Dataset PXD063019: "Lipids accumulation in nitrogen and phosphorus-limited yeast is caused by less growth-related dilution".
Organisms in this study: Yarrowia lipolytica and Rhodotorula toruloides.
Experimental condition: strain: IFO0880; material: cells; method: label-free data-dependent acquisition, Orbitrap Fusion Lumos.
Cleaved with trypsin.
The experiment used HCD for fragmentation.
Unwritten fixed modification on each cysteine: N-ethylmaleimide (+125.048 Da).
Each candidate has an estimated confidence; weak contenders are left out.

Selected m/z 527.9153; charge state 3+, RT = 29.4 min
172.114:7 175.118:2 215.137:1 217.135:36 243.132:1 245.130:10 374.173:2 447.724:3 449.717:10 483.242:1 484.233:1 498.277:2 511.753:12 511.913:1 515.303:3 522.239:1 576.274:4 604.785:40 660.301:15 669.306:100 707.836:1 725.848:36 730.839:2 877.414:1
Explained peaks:
ion	m/z
y1	175.118
internal LE-CO	215.137
a2	217.135
internal LE	243.132
b2	245.130
b3	374.173
y7(2+)	447.724
y8(2+)	483.242
y13(3+)	484.233
y4-NH3	498.277
y9(2+)	511.753
y4	515.303
prec-NH3(3+)	522.239
y10(2+)	576.274
y11(2+)	604.785
y12-H2O(2+)	660.301
y12(2+)	669.306
y13(2+)	725.848
y7-NH3	877.414
Proposed sequence: MLEGEGASYEPSRR (confidence 99%)
Formula: C65H104N20O24S | Error: -0.8 ppm | Explained intensity: 93% | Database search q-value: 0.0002 | Observed mass: 1580.724 Da